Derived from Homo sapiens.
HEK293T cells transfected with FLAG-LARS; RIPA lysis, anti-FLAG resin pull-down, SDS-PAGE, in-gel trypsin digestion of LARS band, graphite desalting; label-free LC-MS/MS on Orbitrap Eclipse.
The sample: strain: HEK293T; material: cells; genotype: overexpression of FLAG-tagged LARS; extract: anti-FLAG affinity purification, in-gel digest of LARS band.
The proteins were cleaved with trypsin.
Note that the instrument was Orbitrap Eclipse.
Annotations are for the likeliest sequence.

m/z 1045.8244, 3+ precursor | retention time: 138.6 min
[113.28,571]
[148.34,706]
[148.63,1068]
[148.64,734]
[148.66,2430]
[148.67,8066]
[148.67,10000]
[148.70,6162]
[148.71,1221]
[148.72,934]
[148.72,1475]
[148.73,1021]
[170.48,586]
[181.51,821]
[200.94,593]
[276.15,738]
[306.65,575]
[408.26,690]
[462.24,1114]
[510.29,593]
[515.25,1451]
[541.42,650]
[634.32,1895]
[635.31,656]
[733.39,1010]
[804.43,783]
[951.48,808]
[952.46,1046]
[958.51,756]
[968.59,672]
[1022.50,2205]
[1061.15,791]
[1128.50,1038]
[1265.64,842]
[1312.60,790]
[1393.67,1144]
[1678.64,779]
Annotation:
  276.15 y2
  462.24 y3
  634.32 y5
  733.39 y6
  804.43 y7
  1022.50 y9
  1393.67 y12
  515.25 b5
  1312.60 b12
Possible identities:
- AVTNEPEEEELATLSEEEIAM[Oxidation]AVTAWEK 90%
PTMs: oxidation on M21 | Monoisotopic mass: 3134.4489 Da | Precursor error: +0.8 ppm | Cleavages seen: 9 of 27 | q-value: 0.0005 | Species: Homo sapiens | Measured neutral mass: 3134.451 Da